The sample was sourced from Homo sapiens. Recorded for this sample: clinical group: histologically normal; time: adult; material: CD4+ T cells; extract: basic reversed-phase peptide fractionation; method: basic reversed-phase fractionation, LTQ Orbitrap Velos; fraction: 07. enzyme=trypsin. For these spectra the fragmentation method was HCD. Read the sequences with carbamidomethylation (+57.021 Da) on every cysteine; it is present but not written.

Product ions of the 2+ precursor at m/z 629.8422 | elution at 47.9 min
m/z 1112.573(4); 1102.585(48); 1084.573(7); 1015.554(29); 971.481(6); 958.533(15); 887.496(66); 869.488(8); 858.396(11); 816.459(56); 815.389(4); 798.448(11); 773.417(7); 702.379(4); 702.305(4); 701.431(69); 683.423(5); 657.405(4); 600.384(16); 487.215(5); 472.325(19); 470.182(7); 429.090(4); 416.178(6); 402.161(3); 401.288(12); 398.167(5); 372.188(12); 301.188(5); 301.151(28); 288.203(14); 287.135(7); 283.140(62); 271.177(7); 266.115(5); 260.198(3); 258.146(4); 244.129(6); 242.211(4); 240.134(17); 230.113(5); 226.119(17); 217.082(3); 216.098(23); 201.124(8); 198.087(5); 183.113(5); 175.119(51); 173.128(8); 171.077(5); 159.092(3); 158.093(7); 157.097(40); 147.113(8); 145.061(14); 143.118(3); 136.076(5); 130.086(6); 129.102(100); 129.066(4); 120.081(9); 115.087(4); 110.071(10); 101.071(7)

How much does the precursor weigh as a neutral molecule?
Mass (neutral) 1257.670 Da, computed as (m/z − 1.00728) × 2.

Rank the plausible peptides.
1. [Carbamyl]-LSGAADTQALLR | 0.99

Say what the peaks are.
101.071 is immonium Q, 129.066 is internal GA, 129.102 is a1, 145.061 is internal SG, 157.097 is b1, 158.093 is y1-NH3, 175.119 is y1, 198.087 is internal SGA-H2O, 216.098 is internal SGA, 217.082 is internal DT, 226.119 is b2-H2O, 230.113 is internal TQ, 244.129 is b2, 271.177 is y2-NH3, 283.140 is b3-H2O, 287.135 is internal SGAA, 288.203 is y2, 301.151 is b3, 372.188 is b4, 401.288 is y3, 416.178 is internal ADTQ, 472.325 is y4, 600.384 is y5, 683.423 is y6-H2O, 701.431 is y6, 798.448 is y7-H2O, 816.459 is y7, 858.396 is b9, 869.488 is y8-H2O, 887.496 is y8, 958.533 is y9, 971.481 is b10, 1015.554 is y10, 1084.573 is b11, 1102.585 is y11

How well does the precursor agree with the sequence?
The calculated value is m/z 629.8411, and the resulting error is +1.7 ppm.